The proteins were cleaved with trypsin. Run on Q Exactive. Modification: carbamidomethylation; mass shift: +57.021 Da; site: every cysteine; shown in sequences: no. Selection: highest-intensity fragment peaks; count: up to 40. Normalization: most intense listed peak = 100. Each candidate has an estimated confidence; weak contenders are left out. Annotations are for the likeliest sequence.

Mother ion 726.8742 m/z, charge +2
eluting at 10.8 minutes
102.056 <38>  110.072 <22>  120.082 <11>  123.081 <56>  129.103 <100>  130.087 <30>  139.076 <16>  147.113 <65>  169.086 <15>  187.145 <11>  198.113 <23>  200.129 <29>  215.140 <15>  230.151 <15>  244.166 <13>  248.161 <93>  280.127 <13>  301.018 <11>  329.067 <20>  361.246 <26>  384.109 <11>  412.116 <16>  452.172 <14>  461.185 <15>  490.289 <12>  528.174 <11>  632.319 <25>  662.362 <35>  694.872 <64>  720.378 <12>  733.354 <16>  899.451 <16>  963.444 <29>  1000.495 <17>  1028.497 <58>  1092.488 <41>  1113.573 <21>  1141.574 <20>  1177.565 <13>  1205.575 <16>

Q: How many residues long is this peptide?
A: It contains 13 residues.

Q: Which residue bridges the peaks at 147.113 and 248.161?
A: Peak-to-peak difference 101.048; matches threonine (T), residue mass 101.048.

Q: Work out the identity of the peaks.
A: 102.056 is E immonium, 129.103 is y1-H2O, 130.087 is y1-NH3, 147.113 is y1, 230.151 is y2-H2O, 248.161 is y2, 361.246 is y3, 461.185 is internal TTEE, 490.289 is y4, 632.319 is b6, 694.872 is precursor-CH4SO 2+, 720.378 is y6, 733.354 is b7, 963.444 is b9, 1028.497 is b10-CH4SO, 1092.488 is b10, 1205.575 is b11

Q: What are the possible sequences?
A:
* RGM(ox)TAVTTEELTK, 0.99

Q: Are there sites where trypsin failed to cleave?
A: Missed cleavage count: 1; located after R1.

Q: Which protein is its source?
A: Large ribosomal subunit protein uL2 (rplB, A0A0K2GAK5), residues 14 to 26.